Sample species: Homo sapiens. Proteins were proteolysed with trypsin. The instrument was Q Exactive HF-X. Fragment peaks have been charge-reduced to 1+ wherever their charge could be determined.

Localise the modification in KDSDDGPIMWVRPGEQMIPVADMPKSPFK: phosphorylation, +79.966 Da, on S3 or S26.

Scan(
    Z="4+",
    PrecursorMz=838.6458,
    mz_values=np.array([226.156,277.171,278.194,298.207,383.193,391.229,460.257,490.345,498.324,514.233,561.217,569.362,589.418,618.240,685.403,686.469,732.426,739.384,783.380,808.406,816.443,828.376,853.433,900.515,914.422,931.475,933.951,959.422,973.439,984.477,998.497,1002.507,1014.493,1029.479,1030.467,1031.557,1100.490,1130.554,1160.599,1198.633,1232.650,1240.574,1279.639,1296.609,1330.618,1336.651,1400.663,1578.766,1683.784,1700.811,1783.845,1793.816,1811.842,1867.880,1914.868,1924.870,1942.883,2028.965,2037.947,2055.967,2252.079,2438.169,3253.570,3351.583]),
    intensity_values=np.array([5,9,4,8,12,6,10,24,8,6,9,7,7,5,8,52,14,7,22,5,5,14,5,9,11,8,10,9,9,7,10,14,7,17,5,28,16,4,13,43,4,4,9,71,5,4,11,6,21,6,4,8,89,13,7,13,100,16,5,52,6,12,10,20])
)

Checked against y_11 at 1296.609, b_16 at 1811.842 and b_17 at 1942.883: S26 fits, no fit for S3. Site = S26; peptide = KDSDDGPIMWVRPGEQMIPVADMPKS(ph)PFK.

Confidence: 99%
Matched peaks: 1942.883 b_17; 1811.842 b_16; 1296.609 y_11; 2055.967 b_18; 1198.633 y_11-H3PO4; 783.380 y_6; 1683.784 b_15; 3351.583 precursor; 1100.490 y_9; 1002.507 y_9-H3PO4; 828.376 b_8; 1924.870 b_17-H2O; 2438.169 b_22; 383.193 y_6-H2O^2; 914.422 y_7; 1400.663 b_12; 460.257 y_4-H3PO4; 561.217 b_5; 959.422 b_9; 1793.816 b_16-H2O; 685.403 y_6-H3PO4; 931.475 y_8-H3PO4; 2252.079 b_20; 514.233 internal PVADM; 2037.947 b_18-H2O; 226.156 internal PK; 618.240 b_6; 816.443 y_7-H3PO4; 1783.845 a_16